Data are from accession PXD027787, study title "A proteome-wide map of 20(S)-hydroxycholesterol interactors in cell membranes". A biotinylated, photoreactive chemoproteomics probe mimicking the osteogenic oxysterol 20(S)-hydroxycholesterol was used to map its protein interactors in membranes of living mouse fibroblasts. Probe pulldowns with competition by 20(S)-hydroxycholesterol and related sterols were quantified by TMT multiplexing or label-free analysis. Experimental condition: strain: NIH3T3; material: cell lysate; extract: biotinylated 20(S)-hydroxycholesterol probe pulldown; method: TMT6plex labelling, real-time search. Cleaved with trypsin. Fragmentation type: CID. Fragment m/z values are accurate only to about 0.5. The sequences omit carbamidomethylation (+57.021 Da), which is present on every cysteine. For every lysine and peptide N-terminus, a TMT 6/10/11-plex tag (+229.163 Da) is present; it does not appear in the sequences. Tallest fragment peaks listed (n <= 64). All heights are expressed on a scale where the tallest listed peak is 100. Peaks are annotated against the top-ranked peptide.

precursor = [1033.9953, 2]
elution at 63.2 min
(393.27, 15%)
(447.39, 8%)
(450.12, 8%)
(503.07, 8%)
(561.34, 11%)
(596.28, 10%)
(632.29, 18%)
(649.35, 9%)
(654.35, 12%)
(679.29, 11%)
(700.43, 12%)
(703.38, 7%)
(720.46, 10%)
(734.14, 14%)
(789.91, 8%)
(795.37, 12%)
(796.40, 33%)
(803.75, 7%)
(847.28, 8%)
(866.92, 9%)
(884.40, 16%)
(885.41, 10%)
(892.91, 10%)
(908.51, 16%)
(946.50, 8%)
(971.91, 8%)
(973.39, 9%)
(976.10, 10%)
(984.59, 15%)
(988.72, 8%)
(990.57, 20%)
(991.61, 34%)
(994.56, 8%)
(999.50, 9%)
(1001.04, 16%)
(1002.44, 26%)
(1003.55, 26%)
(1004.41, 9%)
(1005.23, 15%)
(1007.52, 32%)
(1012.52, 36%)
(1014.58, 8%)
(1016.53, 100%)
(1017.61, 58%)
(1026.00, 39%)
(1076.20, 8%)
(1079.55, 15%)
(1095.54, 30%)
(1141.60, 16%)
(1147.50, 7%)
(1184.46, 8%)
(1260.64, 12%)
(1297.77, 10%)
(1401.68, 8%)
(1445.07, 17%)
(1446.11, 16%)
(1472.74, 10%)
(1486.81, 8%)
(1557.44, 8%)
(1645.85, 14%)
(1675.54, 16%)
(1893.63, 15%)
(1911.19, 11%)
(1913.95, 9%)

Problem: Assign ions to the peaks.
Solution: 649.35 (y6) | 908.51 (y9) | 1297.77 (y13) | 393.27 (b1) | 884.40 (b5) | 1260.64 (b9) | 632.29 (y6-NH3) | 1079.55 (y11-NH3) | 1141.60 (b8-H2O) | 1401.68 (b11-NH3) | 1645.85 (b14-H2O) | 885.41 (b5 isotope)

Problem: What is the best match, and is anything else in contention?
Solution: YTEFNSSTTGTGTSQTR
Confidence in the match: 99%
Competing matches: -

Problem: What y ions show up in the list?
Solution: y6, y9 and y13.

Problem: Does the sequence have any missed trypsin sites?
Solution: None.